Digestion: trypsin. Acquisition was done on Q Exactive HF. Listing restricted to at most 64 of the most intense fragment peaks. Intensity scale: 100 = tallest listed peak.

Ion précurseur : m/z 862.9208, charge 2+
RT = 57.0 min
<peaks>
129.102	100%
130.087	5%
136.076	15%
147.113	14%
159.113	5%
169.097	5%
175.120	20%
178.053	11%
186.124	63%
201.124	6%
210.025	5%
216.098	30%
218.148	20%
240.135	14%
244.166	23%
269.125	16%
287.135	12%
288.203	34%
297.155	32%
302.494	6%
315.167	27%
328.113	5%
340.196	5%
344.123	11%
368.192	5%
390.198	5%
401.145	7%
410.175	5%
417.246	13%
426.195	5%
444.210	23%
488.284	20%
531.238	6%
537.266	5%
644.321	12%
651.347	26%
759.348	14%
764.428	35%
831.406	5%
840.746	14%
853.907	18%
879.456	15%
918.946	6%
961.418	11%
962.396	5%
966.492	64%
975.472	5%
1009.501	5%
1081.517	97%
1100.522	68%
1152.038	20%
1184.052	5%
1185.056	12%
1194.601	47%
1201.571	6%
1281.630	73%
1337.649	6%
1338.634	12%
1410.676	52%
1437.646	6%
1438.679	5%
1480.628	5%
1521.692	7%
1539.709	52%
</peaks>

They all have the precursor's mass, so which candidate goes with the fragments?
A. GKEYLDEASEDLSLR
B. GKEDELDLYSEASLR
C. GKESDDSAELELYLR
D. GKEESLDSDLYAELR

GKEESLDSDLYAELR, option D.

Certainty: very strong, 99%
Peak annotations: 136.08 [imm. Y], 169.10 [b2-NH3], 175.12 [y1], 186.12 [b2], 201.12 [internal SL], 288.20 [y2], 297.16 [b3-H2O], 315.17 [b3], 417.25 [y3], 426.20 [b4-H2O], 444.21 [b4], 488.28 [y4], 531.24 [b5], 644.32 [b6], 651.35 [y5], 759.35 [b7], 764.43 [y6], 853.91 [parent-H2O++], 879.46 [y7], 961.42 [b9], 966.49 [y8], 1081.52 [y9], 1194.60 [y10], 1281.63 [y11], 1410.68 [y12], 1437.65 [b13], 1521.69 [y13-H2O], 1539.71 [y13]